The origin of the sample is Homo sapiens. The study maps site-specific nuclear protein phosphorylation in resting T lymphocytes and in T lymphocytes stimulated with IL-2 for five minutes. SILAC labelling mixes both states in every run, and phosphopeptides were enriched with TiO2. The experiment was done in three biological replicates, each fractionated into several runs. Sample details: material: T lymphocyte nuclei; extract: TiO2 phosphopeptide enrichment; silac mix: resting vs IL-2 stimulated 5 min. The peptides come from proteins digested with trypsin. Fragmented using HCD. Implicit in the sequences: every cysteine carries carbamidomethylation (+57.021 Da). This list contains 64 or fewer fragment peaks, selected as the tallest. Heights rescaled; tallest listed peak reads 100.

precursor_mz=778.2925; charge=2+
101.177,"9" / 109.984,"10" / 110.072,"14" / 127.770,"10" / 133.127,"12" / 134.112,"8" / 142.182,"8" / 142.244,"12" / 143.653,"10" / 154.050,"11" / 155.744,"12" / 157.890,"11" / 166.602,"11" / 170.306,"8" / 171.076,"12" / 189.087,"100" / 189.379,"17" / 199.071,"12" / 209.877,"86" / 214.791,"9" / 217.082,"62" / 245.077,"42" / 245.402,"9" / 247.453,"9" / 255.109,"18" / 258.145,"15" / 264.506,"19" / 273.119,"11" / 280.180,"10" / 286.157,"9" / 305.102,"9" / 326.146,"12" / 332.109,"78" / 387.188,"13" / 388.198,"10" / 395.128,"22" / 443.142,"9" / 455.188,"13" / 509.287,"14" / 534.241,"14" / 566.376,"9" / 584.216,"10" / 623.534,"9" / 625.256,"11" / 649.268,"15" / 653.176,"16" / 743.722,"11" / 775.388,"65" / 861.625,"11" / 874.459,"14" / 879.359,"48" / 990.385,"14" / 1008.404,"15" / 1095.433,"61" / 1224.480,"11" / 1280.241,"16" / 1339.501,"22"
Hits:
#1 SEDESETEDEEEK, probability 0.99
Theoretical neutral mass: 1554.5693 Da
Bond coverage: 7 of 12
Neutral mass: 1554.570 Da
Order taken from the database: S1-E2, T7-E8, E10-K13
Assignments:
a2+ 189.087
b2-H2O+ 199.071
b2+ 217.082
internal ED 245.077
y2-H2O+ 258.145
b3+ 332.109
y3-H2O+ 387.188
b4-H2O+ 443.142
y4+ 534.241
y5+ 649.268
y7+ 879.359
y8-H2O+ 990.385
y8+ 1008.404
y9+ 1095.433
y10+ 1224.480
y11+ 1339.501